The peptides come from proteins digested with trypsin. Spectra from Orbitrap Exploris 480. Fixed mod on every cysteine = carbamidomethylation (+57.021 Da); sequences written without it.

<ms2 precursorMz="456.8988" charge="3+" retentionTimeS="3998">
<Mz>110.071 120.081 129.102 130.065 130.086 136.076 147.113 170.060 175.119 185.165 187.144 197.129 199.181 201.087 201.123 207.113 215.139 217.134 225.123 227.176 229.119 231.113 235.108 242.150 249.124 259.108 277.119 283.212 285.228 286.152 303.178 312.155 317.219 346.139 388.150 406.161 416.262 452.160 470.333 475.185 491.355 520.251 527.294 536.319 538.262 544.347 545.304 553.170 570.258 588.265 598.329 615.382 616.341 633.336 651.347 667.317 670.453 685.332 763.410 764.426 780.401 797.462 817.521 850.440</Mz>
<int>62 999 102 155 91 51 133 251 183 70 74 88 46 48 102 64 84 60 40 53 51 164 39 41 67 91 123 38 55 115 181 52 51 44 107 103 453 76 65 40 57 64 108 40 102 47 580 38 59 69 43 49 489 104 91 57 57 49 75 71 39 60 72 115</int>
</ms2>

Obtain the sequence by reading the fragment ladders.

The precursor, m/z 456.8988 with charge state 3+, has neutral mass 1367.675 Da.

y ladder from the C-terminus, baseline water + proton = 19.018:
y1 175.119: +156.101 = R
y2 303.178: +128.059 = Q
y3 416.262: +113.084 = L/I
y4 545.304: +129.042 = E
y5 616.341: +71.037 = A
y6 763.410: +147.069 = F
y7 850.440: +87.030 = S
Going from the last y ion to the whole peptide (MH+): 518.24 = residues left unassigned

b ions, from the N-terminus, starting at a proton (1.007):
b2 277.119: +276.112 = possibly E + F
b3 406.161: +129.042 = E

b 406.161 plus y 850.440 differs from the neutral mass plus two protons by 113.09 = L/I

Combined: <gap 276.112>ELSFAELQR. These steps give only the mass of each gap. Mass does not tell L from I, so L stands for either.

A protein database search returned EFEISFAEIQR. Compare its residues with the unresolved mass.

EF weighs 276.111, for the gap of 276.112.
Its calculated mass is 1367.672 Da, and the precursor gives 1367.675.

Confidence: high
Fragment annotation: 120.081 (Imm-F), 175.119 (y1), 201.087 (int(AE)), 201.123 (int(IS)), 207.113 (int(SF-CO)), 235.108 (int(SF)), 242.150 (int(IQ)), 249.124 (a2), 259.108 (b2-H2O), 277.119 (b2), 286.152 (y2-NH3), 303.178 (y2), 388.150 (b3-H2O), 406.161 (b3), 416.262 (y3), 527.294 (y4-H2O), 545.304 (y4), 588.265 (b5-H2O), 598.329 (y5-H2O), 616.341 (y5), 763.410 (y6), 850.440 (y7)